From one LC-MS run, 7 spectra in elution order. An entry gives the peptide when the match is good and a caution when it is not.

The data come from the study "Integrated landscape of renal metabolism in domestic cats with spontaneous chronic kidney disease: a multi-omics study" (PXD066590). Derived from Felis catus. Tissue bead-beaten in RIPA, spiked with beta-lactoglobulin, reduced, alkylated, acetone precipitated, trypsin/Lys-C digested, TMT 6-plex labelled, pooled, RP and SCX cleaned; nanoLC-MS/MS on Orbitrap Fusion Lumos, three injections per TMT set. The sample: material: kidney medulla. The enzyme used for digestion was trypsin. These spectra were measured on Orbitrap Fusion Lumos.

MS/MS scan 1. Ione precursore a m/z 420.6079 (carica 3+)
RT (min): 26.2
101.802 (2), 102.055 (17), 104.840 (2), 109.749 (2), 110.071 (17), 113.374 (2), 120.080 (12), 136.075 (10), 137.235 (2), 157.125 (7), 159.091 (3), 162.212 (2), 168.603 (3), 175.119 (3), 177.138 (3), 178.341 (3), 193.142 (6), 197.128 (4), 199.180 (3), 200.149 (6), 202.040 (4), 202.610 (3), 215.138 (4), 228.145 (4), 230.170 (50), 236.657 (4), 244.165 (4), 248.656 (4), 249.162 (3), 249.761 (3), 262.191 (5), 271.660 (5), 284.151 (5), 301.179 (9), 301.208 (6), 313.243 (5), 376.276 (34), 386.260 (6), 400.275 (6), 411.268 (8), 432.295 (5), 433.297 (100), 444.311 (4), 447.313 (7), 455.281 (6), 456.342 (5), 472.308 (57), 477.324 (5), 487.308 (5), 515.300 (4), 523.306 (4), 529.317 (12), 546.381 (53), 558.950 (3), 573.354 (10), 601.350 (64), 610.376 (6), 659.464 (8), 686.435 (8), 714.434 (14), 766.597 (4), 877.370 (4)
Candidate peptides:
1. NK(+229.16)ELIGK(+229.16) | 95%
Elemental formula: C51[13C]8H104N12[15N]2O15 | Share of listed intensity explained: 67% | Neutral mass: 1258.802 Da
Annotation:
101.802 (2) <?>, 102.055 (17) <immonium E>, 104.840 (2) <?>, 109.749 (2) <?>, 110.071 (17) <?>, 113.374 (2) <?>, 120.080 (12) <?>, 136.075 (10) <?>, 137.235 (2) <?>, 157.125 (7) <?>, 159.091 (3) <?>, 162.212 (2) <?>, 168.603 (3) <?>, 175.119 (3) <?>, 177.138 (3) <?>, 178.341 (3) <?>, 193.142 (6) <?>, 197.128 (4) <?>, 199.180 (3) <?>, 200.149 (6) <?>, 202.040 (4) <?>, 202.610 (3) <?>, 215.138 (4) <?>, 228.145 (4) <b2-NH3++>, 230.170 (50) <cleaved tag>, 236.657 (4) <b2++>, 244.165 (4) <?>, 248.656 (4) <?>, 249.162 (3) <?>, 249.761 (3) <?>, 262.191 (5) <?>, 271.660 (5) <?>, 284.151 (5) <?>, 301.179 (9) <b3++>, 301.208 (6) <?>, 313.243 (5) <?>, 376.276 (34) <y1>, 386.260 (6) <?>, 400.275 (6) <?>, 411.268 (8) <?>, 432.295 (5) <?>, 433.297 (100) <y2>, 444.311 (4) <a2>, 447.313 (7) <?>, 455.281 (6) <b2-NH3>, 456.342 (5) <?>, 472.308 (57) <b2>, 477.324 (5) <?>, 487.308 (5) <internal K(+229.16)E>, 515.300 (4) <?>, 523.306 (4) <?>, 529.317 (12) <?>, 546.381 (53) <y3>, 558.950 (3) <?>, 573.354 (10) <a3>, 601.350 (64) <b3>, 610.376 (6) <?>, 659.464 (8) <y4>, 686.435 (8) <a4>, 714.434 (14) <b4>, 766.597 (4) <?>, 877.370 (4) <?>

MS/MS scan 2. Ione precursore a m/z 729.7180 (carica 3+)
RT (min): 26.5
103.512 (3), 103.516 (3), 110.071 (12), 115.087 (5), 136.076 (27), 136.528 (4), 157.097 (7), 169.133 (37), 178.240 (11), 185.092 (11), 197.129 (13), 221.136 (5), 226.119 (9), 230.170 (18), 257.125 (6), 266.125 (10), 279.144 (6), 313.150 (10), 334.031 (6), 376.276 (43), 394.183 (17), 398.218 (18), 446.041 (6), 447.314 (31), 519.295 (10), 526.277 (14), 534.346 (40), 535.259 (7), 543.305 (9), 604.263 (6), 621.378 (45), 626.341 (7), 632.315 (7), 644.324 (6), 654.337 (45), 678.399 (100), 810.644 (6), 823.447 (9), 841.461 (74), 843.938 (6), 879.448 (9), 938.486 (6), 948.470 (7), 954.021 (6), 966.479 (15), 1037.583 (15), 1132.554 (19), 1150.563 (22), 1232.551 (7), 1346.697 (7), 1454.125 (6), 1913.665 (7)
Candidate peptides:
1. FIHQQPQSPSPVYGSSAK(+229.16) | 99%
Elemental formula: C96[13C]4H152N25[15N]O29 | Share of listed intensity explained: 85% | Neutral mass: 2186.132 Da
Annotation:
103.512 (3) <?>, 103.516 (3) <?>, 110.071 (12) <immonium H>, 115.087 (5) <?>, 136.076 (27) <immonium Y>, 136.528 (4) <?>, 157.097 (7) <internal SP-CO>, 169.133 (37) <internal PV-CO>, 178.240 (11) <?>, 185.092 (11) <internal SP>, 197.129 (13) <internal PV>, 221.136 (5) <?>, 226.119 (9) <internal QP>, 230.170 (18) <cleaved tag>, 257.125 (6) <internal QQ>, 266.125 (10) <internal HQ>, 279.144 (6) <?>, 313.150 (10) <internal PQS>, 334.031 (6) <?>, 376.276 (43) <y1>, 394.183 (17) <internal HQQ>, 398.218 (18) <b3>, 446.041 (6) <?>, 447.314 (31) <y2>, 519.295 (10) <y8++>, 526.277 (14) <b4>, 534.346 (40) <y3>, 535.259 (7) <?>, 543.305 (9) <?>, 604.263 (6) <?>, 621.378 (45) <y4>, 626.341 (7) <a5>, 632.315 (7) <?>, 644.324 (6) <?>, 654.337 (45) <b5>, 678.399 (100) <y5>, 810.644 (6) <?>, 823.447 (9) <y6-H2O>, 841.461 (74) <y6>, 843.938 (6) <?>, 879.448 (9) <b7>, 938.486 (6) <a8>, 948.470 (7) <b8-H2O>, 954.021 (6) <?>, 966.479 (15) <b8>, 1037.583 (15) <y8>, 1132.554 (19) <b10-H2O>, 1150.563 (22) <b10>, 1232.551 (7) <?>, 1346.697 (7) <b12>, 1454.125 (6) <?>, 1913.665 (7) <?>

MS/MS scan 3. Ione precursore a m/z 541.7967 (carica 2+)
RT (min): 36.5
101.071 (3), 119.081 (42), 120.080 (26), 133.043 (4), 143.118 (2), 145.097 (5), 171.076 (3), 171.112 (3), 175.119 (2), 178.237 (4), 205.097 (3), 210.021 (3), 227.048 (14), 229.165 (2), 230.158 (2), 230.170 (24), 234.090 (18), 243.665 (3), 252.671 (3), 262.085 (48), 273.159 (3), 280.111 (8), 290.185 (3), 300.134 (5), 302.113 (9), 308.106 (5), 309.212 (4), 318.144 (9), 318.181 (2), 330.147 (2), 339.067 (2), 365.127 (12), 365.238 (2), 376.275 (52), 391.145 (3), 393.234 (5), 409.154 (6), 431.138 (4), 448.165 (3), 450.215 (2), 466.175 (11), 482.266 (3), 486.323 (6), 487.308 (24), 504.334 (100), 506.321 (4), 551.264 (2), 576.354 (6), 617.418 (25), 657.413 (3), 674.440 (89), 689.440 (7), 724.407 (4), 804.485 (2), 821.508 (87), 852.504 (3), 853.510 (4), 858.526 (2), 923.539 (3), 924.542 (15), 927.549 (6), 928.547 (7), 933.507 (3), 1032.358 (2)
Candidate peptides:
1. TC(+57.02)FGIQK(+229.16) | 98%
Elemental formula: C45[13C]4H80N11[15N]O13S | Share of listed intensity explained: 74% | Neutral mass: 1081.579 Da
Annotation:
101.071 (3) <immonium Q>, 119.081 (42) <?>, 120.080 (26) <immonium F>, 133.043 (4) <immonium C(cam)>, 143.118 (2) <internal GI-CO>, 145.097 (5) <?>, 171.076 (3) <?>, 171.112 (3) <internal GI>, 175.119 (2) <?>, 178.237 (4) <?>, 205.097 (3) <internal FG>, 210.021 (3) <?>, 227.048 (14) <?>, 229.165 (2) <?>, 230.158 (2) <?>, 230.170 (24) <cleaved tag>, 234.090 (18) <a2>, 243.665 (3) <?>, 252.671 (3) <?>, 262.085 (48) <b2>, 273.159 (3) <?>, 280.111 (8) <internal C(+57.02)F-CO>, 290.185 (3) <?>, 300.134 (5) <?>, 302.113 (9) <?>, 308.106 (5) <internal C(+57.02)F>, 309.212 (4) <?>, 318.144 (9) <?>, 318.181 (2) <internal FGI>, 330.147 (2) <?>, 339.067 (2) <?>, 365.127 (12) <internal C(+57.02)FG>, 365.238 (2) <?>, 376.275 (52) <y1>, 391.145 (3) <b3-H2O>, 393.234 (5) <?>, 409.154 (6) <b3>, 431.138 (4) <?>, 448.165 (3) <b4-H2O>, 450.215 (2) <?>, 466.175 (11) <b4>, 482.266 (3) <?>, 486.323 (6) <y2-H2O>, 487.308 (24) <y2-NH3>, 504.334 (100) <y2>, 506.321 (4) <?>, 551.264 (2) <?>, 576.354 (6) <?>, 617.418 (25) <y3>, 657.413 (3) <y4-NH3>, 674.440 (89) <y4>, 689.440 (7) <?>, 724.407 (4) <?>, 804.485 (2) <y5-NH3>, 821.508 (87) <y5>, 852.504 (3) <?>, 853.510 (4) <?>, 858.526 (2) <?>, 923.539 (3) <?>, 924.542 (15) <?>, 927.549 (6) <?>, 928.547 (7) <?>, 933.507 (3) <?>, 1032.358 (2) <?>

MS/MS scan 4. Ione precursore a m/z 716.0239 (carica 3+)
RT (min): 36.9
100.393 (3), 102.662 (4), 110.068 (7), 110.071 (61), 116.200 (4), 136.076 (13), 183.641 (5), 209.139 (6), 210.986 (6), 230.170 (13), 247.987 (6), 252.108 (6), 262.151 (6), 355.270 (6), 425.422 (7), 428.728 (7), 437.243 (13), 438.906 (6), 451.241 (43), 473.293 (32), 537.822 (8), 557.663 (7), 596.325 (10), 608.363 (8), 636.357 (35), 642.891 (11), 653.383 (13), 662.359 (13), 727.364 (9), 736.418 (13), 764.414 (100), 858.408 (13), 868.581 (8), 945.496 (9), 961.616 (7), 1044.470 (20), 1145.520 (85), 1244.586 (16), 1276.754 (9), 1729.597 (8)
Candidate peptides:
1. (+229.16)-SGVYQHVTGEMMGGHAVR selected as M+1 | 99%
Elemental formula: C88[13C]4H146N27[15N]O27S2 | Share of listed intensity explained: 73% | Neutral mass: 2145.050 Da (M+1 peak)
Annotation:
100.393 (3) <?>, 102.662 (4) <?>, 110.068 (7) <?>, 110.071 (61) <immonium H>, 116.200 (4) <?>, 136.076 (13) <immonium Y>, 183.641 (5) <?>, 209.139 (6) <?>, 210.986 (6) <?>, 230.170 (13) <cleaved tag>, 247.987 (6) <?>, 252.108 (6) <internal GGH>, 262.151 (6) <?>, 355.270 (6) <?>, 425.422 (7) <?>, 428.728 (7) <?>, 437.243 (13) <?>, 438.906 (6) <?>, 451.241 (43) <b6++>, 473.293 (32) <b3>, 537.822 (8) <?>, 557.663 (7) <?>, 596.325 (10) <y6>, 608.363 (8) <a4>, 636.357 (35) <b4>, 642.891 (11) <?>, 653.383 (13) <?>, 662.359 (13) <?>, 727.364 (9) <y7>, 736.418 (13) <a5>, 764.414 (100) <b5>, 858.408 (13) <y8>, 868.581 (8) <?>, 945.496 (9) <?>, 961.616 (7) <?>, 1044.470 (20) <y10>, 1145.520 (85) <y11>, 1244.586 (16) <y12>, 1276.754 (9) <?>, 1729.597 (8) <?>

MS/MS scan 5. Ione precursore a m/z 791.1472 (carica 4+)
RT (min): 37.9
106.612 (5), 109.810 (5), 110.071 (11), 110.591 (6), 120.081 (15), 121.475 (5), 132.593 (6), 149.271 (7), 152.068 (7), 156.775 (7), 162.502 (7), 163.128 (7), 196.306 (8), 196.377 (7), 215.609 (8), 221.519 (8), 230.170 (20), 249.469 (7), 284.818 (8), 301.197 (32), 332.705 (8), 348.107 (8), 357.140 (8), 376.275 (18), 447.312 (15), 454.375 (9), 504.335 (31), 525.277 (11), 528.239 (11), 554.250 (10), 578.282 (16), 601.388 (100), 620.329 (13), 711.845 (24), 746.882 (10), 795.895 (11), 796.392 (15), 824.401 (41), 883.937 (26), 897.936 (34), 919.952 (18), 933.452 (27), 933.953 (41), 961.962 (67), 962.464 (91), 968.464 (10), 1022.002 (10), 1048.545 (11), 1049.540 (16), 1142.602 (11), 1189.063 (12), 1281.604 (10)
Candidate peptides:
1. (+229.16)-GAP(+15.99)GDRGEP(+15.99)GPP(+15.99)GPAGFAGPP(+15.99)GADGQPGAK(+229.16) | 35%
Neutral mass: 3160.560 Da
Annotation:
106.612 (5) <?>, 109.810 (5) <?>, 110.071 (11) <?>, 110.591 (6) <?>, 120.081 (15) <immonium F>, 121.475 (5) <?>, 132.593 (6) <?>, 149.271 (7) <?>, 152.068 (7) <?>, 156.775 (7) <?>, 162.502 (7) <?>, 163.128 (7) <?>, 196.306 (8) <?>, 196.377 (7) <?>, 215.609 (8) <?>, 221.519 (8) <?>, 230.170 (20) <cleaved tag>, 249.469 (7) <?>, 284.818 (8) <?>, 301.197 (32) <y4++>, 332.705 (8) <?>, 348.107 (8) <?>, 357.140 (8) <internal AP(+15.99)GD>, 376.275 (18) <y1>, 447.312 (15) <y2>, 454.375 (9) <?>, 504.335 (31) <y3>, 525.277 (11) <?>, 528.239 (11) <?>, 554.250 (10) <?>, 578.282 (16) <b10++>, 601.388 (100) <y4>, 620.329 (13) <y11++>, 711.845 (24) <b13++>, 746.882 (10) <?>, 795.895 (11) <b15++>, 796.392 (15) <b15++ isotope>, 824.401 (41) <b16++>, 883.937 (26) <?>, 897.936 (34) <b17++>, 919.952 (18) <?>, 933.452 (27) <b18++>, 933.953 (41) <b18++ isotope>, 961.962 (67) <b19++>, 962.464 (91) <b19++ isotope>, 968.464 (10) <b8-NH3>, 1022.002 (10) <?>, 1048.545 (11) <?>, 1049.540 (16) <?>, 1142.602 (11) <y10>, 1189.063 (12) <?>, 1281.604 (10) <?>

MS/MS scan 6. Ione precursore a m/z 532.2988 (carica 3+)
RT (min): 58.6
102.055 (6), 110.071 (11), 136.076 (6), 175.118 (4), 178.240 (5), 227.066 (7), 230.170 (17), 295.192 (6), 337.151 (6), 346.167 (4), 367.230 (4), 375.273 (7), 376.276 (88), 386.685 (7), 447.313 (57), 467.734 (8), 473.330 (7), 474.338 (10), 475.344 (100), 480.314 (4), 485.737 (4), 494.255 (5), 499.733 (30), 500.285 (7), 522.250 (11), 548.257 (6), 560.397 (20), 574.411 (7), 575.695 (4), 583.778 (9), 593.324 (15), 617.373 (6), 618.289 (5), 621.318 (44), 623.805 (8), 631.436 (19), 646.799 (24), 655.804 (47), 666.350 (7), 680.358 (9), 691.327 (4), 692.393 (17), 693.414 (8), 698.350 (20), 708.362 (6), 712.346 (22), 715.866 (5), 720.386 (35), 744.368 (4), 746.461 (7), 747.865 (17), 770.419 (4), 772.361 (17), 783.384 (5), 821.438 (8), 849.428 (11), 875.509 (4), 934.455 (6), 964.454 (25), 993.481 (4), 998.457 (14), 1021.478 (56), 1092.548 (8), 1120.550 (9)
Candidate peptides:
1. RFSMVVEDGVVK(+229.16) | 99%
Elemental formula: C68[13C]4H120N17[15N]O20S | Share of listed intensity explained: 51% | Neutral mass: 1593.875 Da
Annotation:
102.055 (6) <immonium E>, 110.071 (11) <?>, 136.076 (6) <?>, 175.118 (4) <?>, 178.240 (5) <?>, 227.066 (7) <?>, 230.170 (17) <cleaved tag>, 295.192 (6) <?>, 337.151 (6) <?>, 346.167 (4) <?>, 367.230 (4) <?>, 375.273 (7) <?>, 376.276 (88) <y1>, 386.685 (7) <?>, 447.313 (57) <?>, 467.734 (8) <?>, 473.330 (7) <?>, 474.338 (10) <?>, 475.344 (100) <y2>, 480.314 (4) <?>, 485.737 (4) <?>, 494.255 (5) <a4>, 499.733 (30) <?>, 500.285 (7) <?>, 522.250 (11) <b4>, 548.257 (6) <?>, 560.397 (20) <?>, 574.411 (7) <y3>, 575.695 (4) <?>, 583.778 (9) <?>, 593.324 (15) <a5>, 617.373 (6) <?>, 618.289 (5) <?>, 621.318 (44) <b5>, 623.805 (8) <?>, 631.436 (19) <y4>, 646.799 (24) <?>, 655.804 (47) <?>, 666.350 (7) <?>, 680.358 (9) <?>, 691.327 (4) <?>, 692.393 (17) <a6>, 693.414 (8) <?>, 698.350 (20) <?>, 708.362 (6) <?>, 712.346 (22) <?>, 715.866 (5) <?>, 720.386 (35) <b6>, 744.368 (4) <?>, 746.461 (7) <y5>, 747.865 (17) <?>, 770.419 (4) <?>, 772.361 (17) <?>, 783.384 (5) <?>, 821.438 (8) <a7>, 849.428 (11) <b7>, 875.509 (4) <y6>, 934.455 (6) <?>, 964.454 (25) <b8>, 993.481 (4) <a9>, 998.457 (14) <?>, 1021.478 (56) <b9>, 1092.548 (8) <a10>, 1120.550 (9) <b10>

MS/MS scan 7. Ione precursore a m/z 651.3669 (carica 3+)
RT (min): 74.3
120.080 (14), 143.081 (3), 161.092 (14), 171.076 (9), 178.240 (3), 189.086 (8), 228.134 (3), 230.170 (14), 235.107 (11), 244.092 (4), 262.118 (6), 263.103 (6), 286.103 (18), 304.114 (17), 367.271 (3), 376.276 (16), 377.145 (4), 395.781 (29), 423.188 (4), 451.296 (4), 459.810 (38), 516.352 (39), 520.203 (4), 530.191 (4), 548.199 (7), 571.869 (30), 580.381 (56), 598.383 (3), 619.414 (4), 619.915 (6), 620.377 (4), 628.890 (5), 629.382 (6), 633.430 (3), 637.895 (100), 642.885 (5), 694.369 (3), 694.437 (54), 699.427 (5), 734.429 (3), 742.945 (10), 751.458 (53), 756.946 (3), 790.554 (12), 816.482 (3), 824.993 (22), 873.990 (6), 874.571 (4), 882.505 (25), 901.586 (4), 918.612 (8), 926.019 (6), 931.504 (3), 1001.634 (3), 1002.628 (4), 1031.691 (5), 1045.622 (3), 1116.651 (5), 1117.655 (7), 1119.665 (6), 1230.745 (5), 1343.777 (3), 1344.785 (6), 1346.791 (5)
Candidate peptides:
1. TSDFNLDQLQGK(+229.16)K(+229.16) | 99%
Elemental formula: C80[13C]8H144N20[15N]2O27 | Share of listed intensity explained: 86% | Neutral mass: 1951.079 Da
Annotation:
120.080 (14) <immonium F>, 143.081 (3) <?>, 161.092 (14) <a2>, 171.076 (9) <b2-H2O>, 178.240 (3) <?>, 189.086 (8) <b2>, 228.134 (3) <internal NL>, 230.170 (14) <cleaved tag>, 235.107 (11) <internal DF-CO>, 244.092 (4) <internal DQ>, 262.118 (6) <internal FN>, 263.103 (6) <internal DF>, 286.103 (18) <b3-H2O>, 304.114 (17) <b3>, 367.271 (3) <y2++>, 376.276 (16) <y1>, 377.145 (4) <internal DFN>, 395.781 (29) <y3++>, 423.188 (4) <?>, 451.296 (4) <y4-NH3++>, 459.810 (38) <y4++>, 516.352 (39) <y5++>, 520.203 (4) <?>, 530.191 (4) <?>, 548.199 (7) <b5-NH3>, 571.869 (30) <y6-NH3++>, 580.381 (56) <y6++>, 598.383 (3) <?>, 619.414 (4) <?>, 619.915 (6) <?>, 620.377 (4) <?>, 628.890 (5) <y7-H2O++>, 629.382 (6) <y7-NH3++>, 633.430 (3) <?>, 637.895 (100) <y7++>, 642.885 (5) <?>, 694.369 (3) <?>, 694.437 (54) <y8++>, 699.427 (5) <?>, 734.429 (3) <?>, 742.945 (10) <y9-NH3++>, 751.458 (53) <y9++>, 756.946 (3) <?>, 790.554 (12) <y3>, 816.482 (3) <y10-NH3++>, 824.993 (22) <y10++>, 873.990 (6) <y11-NH3++>, 874.571 (4) <?>, 882.505 (25) <y11++>, 901.586 (4) <y4-NH3>, 918.612 (8) <y4>, 926.019 (6) <y12++>, 931.504 (3) <?>, 1001.634 (3) <?>, 1002.628 (4) <?>, 1031.691 (5) <y5>, 1045.622 (3) <?>, 1116.651 (5) <?>, 1117.655 (7) <?>, 1119.665 (6) <?>, 1230.745 (5) <?>, 1343.777 (3) <?>, 1344.785 (6) <?>, 1346.791 (5) <?>